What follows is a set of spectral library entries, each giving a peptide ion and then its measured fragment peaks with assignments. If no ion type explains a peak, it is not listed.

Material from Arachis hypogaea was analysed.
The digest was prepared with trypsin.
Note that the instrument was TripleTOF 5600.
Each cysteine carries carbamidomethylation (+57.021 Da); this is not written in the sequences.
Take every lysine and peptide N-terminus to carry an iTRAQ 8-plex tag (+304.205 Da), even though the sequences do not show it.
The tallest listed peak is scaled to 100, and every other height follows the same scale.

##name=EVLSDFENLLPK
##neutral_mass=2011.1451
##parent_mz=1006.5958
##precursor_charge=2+
                  MZ    RelativeIntensity                  ion
--------------------------------------------------------------
             305.212                   15           intact tag
             434.251                   18                   b1
             451.320                   25                   y1
             505.326                    7                   a2
             533.325                   15                   b2
             548.365                  100                   y2
             646.398                   13                   b3
             661.452                   13                   y3
             733.428                    9                   b4
             848.468                   23                   b5
             888.577                    5                   y5
             995.516                    9                   b6
             997.560                    6              p-H2O++
            1124.597                    6                   b7
            1238.625                   14                   b8
            1349.703                    6               y9-NH3
            1351.705                    9                   b9
            1446.782                    8              b10-H2O
            1464.777                   15                  b10
Match probability: 99%

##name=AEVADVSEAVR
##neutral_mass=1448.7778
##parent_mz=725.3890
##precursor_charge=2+
                  MZ    RelativeIntensity                  ion
--------------------------------------------------------------
             175.121                    7                   y1
             257.165                    2               y2-NH3
             305.210                    4           intact tag
             345.218                    2                   y3
             376.251                    8                   b1
             477.298                    1                   a2
             505.291                    8                   b2
             561.303                    2                   y5
             604.351                    4                   b3
             660.366                   14                   y6
             758.380                    1               y7-NH3
             775.392                    2                   y7
             790.438                    4                   b5
             846.441                    1                   y8
             889.505                    2                   b6
             945.495                    4                   y9
             958.512                    2               b7-H2O
            1056.545                    2              y10-H2O
            1074.544                    1                  y10
            1087.543                    2               b8-H2O
            1105.565                    3                   b8
            1449.776                  100                    p
Match probability: 99%

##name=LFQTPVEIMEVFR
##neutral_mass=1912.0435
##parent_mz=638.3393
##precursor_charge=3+
                  MZ    RelativeIntensity                  ion
--------------------------------------------------------------
             175.120                   20                   y1
             305.160                    9               y2-NH3
             305.211                   14           intact tag
             322.187                    8                   y2
             326.170                   22         internal-PVE
             390.303                   16                   a1
             418.294                  100                   b1
             421.258                   19                   y3
             550.307                   18                   y4
             565.363                   36                   b2
             665.417                    8                   a3
             681.326                   27                   y5
             693.415                   21                   b3
             776.452                   13               b4-H2O
             777.431                    6               b4-NH3
             794.421                   11                   y6
             794.471                   17                   b4
             905.448                   10               y7-H2O
             923.459                   14                   y7
            1022.540                   25                   y8
            1119.587                   35                   y9
            1119.628                   11                   b7
Match probability: 99%